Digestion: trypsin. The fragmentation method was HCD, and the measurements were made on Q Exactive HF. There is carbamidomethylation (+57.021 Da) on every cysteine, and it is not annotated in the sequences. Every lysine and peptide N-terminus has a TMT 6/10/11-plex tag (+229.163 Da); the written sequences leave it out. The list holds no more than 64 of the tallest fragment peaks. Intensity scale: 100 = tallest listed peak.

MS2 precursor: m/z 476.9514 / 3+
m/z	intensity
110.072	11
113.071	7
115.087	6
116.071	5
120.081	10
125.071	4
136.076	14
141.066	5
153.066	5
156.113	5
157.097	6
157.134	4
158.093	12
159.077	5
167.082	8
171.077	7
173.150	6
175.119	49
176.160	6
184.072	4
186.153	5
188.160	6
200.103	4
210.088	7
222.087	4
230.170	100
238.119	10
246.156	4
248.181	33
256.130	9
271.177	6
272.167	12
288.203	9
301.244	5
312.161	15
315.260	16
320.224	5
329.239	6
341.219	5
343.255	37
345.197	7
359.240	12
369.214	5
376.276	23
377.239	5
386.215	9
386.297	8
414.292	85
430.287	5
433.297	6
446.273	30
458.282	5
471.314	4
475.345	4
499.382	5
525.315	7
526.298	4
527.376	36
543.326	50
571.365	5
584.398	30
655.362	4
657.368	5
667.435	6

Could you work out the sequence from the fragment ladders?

Neutral precursor mass: 1427.832 Da, from m/z 476.9514 at charge 3+.

Take water plus a proton (19.018) as the start and read the y series from the C-terminus:
y1 175.119: +156.101 = R
y2 288.203: +113.084 = L/I
y3 359.240: +71.037 = A
y4 446.273: +87.033 = S
y5 543.326: +97.053 = P
y6 657.368: +114.042 = N
Remainder from the last y ion to MH+: 771.47 = a gap (residues unknown)

b series read N-terminus first; origin at a proton (1.007):
b1 343.255: +342.248 = L/I with the terminal +229.16
b2 414.292: +71.037 = A
b3 527.376: +113.084 = L/I
b4 584.398: +57.022 = G

Between the cleavages of b 584.398 and y 657.368, by the precursor mass: 188.08 = possibly G + M, or S + T

These singly charged ions give only part of the sequence: LALG[188.08]NPSALR. I and L are not distinguished.

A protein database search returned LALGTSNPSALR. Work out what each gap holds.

TS weighs 188.080, for the gap of 188.08.
Peptide mass: 1427.830 Da (calculated).

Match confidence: almost certain
Identified fragments: 141.066 (GT-18 internal); 158.093 (y1-17); 159.077 (GT internal); 175.119 (y1); 230.170 (tag ion); 238.119 (PSA-18 internal); 256.130 (PSA internal); 271.177 (y2-17); 272.167 (y5^2); 288.203 (y2); 315.260 (a1); 343.255 (b1); 359.240 (y3); 369.214 (PSAL internal); 386.297 (a2); 414.292 (b2); 446.273 (y4); 499.382 (a3); 525.315 (y5-18); 526.298 (y5-17); 527.376 (b3); 543.326 (y5); 584.398 (b4); 657.368 (y6); 667.435 (b5-18)